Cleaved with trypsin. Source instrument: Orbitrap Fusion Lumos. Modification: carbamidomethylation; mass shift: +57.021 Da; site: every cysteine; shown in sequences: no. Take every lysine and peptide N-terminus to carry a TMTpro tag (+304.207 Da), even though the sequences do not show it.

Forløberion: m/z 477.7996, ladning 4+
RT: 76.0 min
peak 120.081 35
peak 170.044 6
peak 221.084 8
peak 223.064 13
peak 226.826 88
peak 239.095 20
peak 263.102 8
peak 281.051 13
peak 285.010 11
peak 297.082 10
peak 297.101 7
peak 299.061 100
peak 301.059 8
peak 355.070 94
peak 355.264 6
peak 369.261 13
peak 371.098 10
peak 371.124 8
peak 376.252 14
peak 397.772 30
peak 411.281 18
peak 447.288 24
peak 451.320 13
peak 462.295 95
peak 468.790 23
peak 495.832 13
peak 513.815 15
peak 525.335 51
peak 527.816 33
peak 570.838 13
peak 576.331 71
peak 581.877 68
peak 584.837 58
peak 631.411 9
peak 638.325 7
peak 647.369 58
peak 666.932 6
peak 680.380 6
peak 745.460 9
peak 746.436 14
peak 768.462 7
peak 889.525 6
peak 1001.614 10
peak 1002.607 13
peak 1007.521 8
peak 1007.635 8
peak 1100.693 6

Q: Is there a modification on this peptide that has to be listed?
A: The answer is no.

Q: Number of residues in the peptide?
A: The peptide is 12 residues long.

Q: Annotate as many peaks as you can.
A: 451.320 (y1) | 411.281 (y4++) | 468.790 (y5++) | 525.335 (y6++) | 581.877 (y7++) | 631.411 (y8++) | 666.932 (y9++) | 376.252 (b1) | 447.288 (b2) | 576.331 (b3) | 647.369 (b4) | 746.436 (b5)

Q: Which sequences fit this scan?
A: {"AAEAVIIDTIRK": 0.99}

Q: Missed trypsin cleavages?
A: Yes; the enzyme missed 1, after R11.

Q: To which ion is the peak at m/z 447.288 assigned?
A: mz=447.288; ion=b2; description=the first 2 residues (AA), charge 1+

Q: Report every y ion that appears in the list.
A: y1, y4, y5, y6, y7, y8 and y9.

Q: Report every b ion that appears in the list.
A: b1, b2, b3, b4 and b5.